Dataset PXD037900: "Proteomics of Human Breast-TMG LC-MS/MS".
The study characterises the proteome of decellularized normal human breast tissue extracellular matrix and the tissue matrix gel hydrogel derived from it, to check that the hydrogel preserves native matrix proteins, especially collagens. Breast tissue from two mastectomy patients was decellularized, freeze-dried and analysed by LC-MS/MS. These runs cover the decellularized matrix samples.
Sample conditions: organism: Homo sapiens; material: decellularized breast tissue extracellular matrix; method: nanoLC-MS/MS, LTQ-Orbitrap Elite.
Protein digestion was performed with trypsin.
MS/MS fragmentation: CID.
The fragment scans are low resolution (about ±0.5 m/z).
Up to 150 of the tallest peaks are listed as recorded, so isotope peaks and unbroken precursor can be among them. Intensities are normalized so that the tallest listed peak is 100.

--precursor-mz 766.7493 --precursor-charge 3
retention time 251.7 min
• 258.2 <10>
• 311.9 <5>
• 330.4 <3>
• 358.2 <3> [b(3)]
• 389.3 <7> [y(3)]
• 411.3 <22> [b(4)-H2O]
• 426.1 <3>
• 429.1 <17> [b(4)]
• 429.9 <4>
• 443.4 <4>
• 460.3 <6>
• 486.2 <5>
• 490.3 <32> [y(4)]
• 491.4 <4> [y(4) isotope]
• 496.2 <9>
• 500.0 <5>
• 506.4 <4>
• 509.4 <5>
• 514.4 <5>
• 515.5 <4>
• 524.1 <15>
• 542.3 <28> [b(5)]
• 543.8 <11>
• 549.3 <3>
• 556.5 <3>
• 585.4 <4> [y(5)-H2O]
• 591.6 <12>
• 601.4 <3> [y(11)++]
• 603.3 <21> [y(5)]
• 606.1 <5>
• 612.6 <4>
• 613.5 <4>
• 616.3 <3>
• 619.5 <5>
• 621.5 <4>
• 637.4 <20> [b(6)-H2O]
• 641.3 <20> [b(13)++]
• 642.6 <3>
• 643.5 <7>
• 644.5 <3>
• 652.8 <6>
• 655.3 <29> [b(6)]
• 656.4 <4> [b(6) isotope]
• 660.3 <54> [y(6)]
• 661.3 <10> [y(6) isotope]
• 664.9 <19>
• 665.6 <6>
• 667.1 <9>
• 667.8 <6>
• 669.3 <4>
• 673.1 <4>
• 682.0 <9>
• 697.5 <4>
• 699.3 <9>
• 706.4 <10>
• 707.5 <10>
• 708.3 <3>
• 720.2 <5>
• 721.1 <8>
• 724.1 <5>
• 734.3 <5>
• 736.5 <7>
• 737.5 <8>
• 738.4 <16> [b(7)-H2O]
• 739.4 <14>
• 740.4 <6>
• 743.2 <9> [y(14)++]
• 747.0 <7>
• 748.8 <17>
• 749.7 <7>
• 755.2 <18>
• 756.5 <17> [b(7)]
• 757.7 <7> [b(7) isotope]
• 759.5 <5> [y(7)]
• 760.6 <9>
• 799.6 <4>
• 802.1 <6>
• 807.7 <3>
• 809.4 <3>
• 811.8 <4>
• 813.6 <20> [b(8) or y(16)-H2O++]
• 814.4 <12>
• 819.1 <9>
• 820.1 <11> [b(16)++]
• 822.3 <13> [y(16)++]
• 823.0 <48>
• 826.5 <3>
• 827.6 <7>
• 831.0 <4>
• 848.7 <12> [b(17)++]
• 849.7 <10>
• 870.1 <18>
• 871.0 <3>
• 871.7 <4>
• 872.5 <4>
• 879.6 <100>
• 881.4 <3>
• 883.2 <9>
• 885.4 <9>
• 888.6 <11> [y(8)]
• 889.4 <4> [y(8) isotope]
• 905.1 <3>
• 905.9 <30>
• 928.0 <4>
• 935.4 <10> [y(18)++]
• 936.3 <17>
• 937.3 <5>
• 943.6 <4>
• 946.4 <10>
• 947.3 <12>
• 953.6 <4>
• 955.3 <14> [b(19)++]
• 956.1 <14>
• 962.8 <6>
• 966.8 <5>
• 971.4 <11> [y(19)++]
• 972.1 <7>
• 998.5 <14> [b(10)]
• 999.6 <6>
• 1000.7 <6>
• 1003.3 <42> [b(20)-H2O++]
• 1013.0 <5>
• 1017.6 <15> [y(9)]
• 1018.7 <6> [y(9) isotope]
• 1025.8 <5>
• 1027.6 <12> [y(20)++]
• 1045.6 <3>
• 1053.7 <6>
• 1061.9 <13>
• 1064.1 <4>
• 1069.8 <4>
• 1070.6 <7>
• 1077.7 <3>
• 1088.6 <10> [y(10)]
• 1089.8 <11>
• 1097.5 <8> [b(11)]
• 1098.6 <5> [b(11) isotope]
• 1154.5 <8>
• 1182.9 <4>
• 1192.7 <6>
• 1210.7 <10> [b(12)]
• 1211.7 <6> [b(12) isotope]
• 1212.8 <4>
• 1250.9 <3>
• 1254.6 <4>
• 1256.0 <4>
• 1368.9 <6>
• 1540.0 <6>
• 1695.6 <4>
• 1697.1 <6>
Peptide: EDIAILTGGQVIAEEVGLTLEK - near certain, 99%
Elemental formula: C101H172N24O36; Calculated mass: 2297.2366 Da; Precursor mass error: -4.6 ppm; Share of listed intensity explained: 39%; Backbone bonds with an ion: 17 of 21; Measured neutral mass: 2297.226 Da; Specificity: one end was not made by the enzyme; Residues the ladder does not order: E1-D2, G9-Q10, L20-K22